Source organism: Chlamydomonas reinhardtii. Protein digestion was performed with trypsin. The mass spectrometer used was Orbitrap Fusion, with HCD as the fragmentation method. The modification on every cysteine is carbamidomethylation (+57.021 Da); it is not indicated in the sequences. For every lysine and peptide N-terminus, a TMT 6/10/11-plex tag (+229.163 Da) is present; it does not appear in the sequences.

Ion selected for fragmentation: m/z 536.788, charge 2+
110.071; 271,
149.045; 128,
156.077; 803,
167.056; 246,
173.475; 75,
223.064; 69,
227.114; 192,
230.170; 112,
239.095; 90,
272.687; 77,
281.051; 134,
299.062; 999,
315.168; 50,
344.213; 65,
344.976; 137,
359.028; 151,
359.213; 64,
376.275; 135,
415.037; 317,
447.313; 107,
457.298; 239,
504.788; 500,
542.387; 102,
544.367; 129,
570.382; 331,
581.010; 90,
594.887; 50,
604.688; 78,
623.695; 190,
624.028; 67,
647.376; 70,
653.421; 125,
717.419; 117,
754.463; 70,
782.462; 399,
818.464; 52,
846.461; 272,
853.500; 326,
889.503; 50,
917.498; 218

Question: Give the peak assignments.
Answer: 156.077 [y1 +H] | 227.114 [y2 +A] | 344.213 [b1 +N] | 457.298 [b2 +L] | 570.382 [b3 +I] | 717.419 [b4 +M[Oxidation]] | 846.461 [b5 +E] | 917.498 [b6 +A] | 653.421 [b4-CH4SO] | 782.462 [b5-CH4SO] | 853.500 [b6-CH4SO] | 542.387 [a3] | 818.464 [a5] | 889.503 [a6] | 504.788 [precursor-CH4SO^2] | 110.071 [imm(H)] | 230.170 [intact tag]

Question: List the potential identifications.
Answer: NLIM[Oxidation]EAH
Conf.: 99%
Other possibilities: n/a